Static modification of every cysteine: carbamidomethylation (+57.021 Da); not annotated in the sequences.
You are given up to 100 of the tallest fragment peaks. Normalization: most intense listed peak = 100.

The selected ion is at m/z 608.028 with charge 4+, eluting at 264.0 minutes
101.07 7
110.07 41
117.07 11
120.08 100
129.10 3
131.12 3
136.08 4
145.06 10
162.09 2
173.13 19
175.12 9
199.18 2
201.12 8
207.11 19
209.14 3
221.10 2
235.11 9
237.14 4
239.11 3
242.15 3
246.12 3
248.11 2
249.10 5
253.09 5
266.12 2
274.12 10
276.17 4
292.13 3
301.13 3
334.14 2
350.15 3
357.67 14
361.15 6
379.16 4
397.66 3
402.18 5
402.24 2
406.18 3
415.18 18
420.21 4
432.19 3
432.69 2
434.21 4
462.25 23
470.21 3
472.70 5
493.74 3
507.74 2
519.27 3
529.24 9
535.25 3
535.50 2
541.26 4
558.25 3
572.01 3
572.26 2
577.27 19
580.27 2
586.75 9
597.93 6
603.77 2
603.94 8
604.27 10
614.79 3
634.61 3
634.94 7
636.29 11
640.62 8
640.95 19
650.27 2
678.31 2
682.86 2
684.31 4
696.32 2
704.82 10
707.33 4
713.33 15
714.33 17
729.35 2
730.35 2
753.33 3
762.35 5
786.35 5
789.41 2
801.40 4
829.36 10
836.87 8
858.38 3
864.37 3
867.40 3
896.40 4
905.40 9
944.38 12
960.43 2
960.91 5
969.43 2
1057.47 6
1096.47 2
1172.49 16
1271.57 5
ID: GSFSIQHTYHVDIN[Deamidated]DHDWTR [0.99]
Backbone bonds with an ion: 18 of 19; Protein match: Semenogelin-2 (SEMG2, Q02383); Position in protein: 61-80; Species: Homo sapiens; Order taken from the database: G1-S2
Labelled peaks: 175.12 is y(1); 276.17 is y(2); 462.25 is y(3); 577.27 is y(4); 714.33 is y(5); 357.67 is y(5)(2+); 829.36 is y(6); 415.18 is y(6)(2+); 944.38 is y(7); 472.70 is y(7)(2+); 1057.47 is y(8); 529.24 is y(8)(2+); 1172.49 is y(9); 586.75 is y(9)(2+); 1271.57 is y(10); 636.29 is y(10)(2+); 704.82 is y(11)(2+); 470.21 is y(11)(3+); 786.35 is y(12)(2+); 836.87 is y(13)(2+); 558.25 is y(13)(3+); 905.40 is y(14)(2+); 603.94 is y(14)(3+); 969.43 is y(15)(2+); 684.31 is y(16)(3+); 713.33 is y(17)(3+); 535.25 is y(17)(4+); 762.35 is y(18)(3+); 572.01 is y(18)(4+); 145.06 is b(2); 292.13 is b(3); 379.16 is b(4); 858.38 is b(15)(2+); 696.32 is y(5)-H2O; 406.18 is y(6)-H2O(2+); 896.40 is y(14)-H2O(2+); 960.43 is y(15)-H2O(2+); 960.91 is y(15)-NH3(2+); 274.12 is b(3)-H2O; 361.15 is b(4)-H2O; 117.07 is a(2); 603.77 is precursor-NH3(4+); 173.13 is internal SI-CO; 201.12 is internal SI; 207.11 is internal SF-CO; 221.10 is internal HT-H2O; 235.11 is internal SF; 239.11 is internal HT; 242.15 is internal IQ; 253.09 is internal DH; 266.12 is internal QH; 301.13 is internal YH; 402.18 is internal HTY; 101.07 is imm. Q; 110.07 is imm. H; 120.08 is imm. F; 136.08 is imm. Y; 535.50 is y(17)(4+) 13C; 572.26 is y(18)(4+) 13C; 604.27 is y(14)(3+) 13C

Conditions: The specimen is from Homo sapiens. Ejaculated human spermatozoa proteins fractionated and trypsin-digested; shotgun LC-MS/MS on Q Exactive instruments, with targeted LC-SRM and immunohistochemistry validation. Digested with trypsin. The technique used to fragment the peptides was HCD.